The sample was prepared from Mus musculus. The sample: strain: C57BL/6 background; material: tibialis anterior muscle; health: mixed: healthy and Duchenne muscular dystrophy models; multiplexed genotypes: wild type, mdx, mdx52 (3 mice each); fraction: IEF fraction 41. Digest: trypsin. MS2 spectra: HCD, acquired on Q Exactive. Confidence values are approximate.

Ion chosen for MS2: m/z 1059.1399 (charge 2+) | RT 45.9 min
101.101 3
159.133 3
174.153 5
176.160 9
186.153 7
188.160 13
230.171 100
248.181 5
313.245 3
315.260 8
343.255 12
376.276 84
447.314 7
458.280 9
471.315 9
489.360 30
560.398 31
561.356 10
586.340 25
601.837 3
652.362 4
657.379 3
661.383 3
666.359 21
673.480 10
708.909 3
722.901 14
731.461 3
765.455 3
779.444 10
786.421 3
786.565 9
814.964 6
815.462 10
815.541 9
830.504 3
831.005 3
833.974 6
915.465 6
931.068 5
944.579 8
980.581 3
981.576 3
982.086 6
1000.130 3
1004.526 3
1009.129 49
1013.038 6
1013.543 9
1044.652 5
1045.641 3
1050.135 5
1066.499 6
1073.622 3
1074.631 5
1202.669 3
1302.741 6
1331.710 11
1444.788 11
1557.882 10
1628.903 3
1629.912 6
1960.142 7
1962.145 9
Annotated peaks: 230.17 = whole tag; 376.28 = y1; 458.28 = b1; 489.36 = y2; 560.40 = y3; 601.84 = b5^2; 666.36 = b6^2; 673.48 = y4; 722.90 = b7^2; 779.44 = b8^2; 786.57 = y5; 814.96 = b9^2; 815.46 = b9^2 13C; 815.54 = b2; 830.50 = y10^2; 831.01 = y10^2 13C; 944.58 = b3; 1044.65 = y7; 1050.14 = p-18^2; 1073.62 = b4; 1202.67 = b5; 1302.74 = y9; 1331.71 = b6; 1444.79 = b7; 1557.88 = b8; 1628.90 = b9
Best match: [+229.1629]-K[+100.0160]K[+229.1629]EEEELIALK[+229.1629] [strong, 90%]
Modifications: a TMT 6/10/11-plex tag on the N-terminus, succinylation on K1, a TMT 6/10/11-plex tag on K2 and a TMT 6/10/11-plex tag on K11
Theoretical neutral mass: 2116.2600 Da
Matched intensity: 60%
Bond coverage: 10 of 10
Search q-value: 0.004
Residues whose order the peaks leave open: none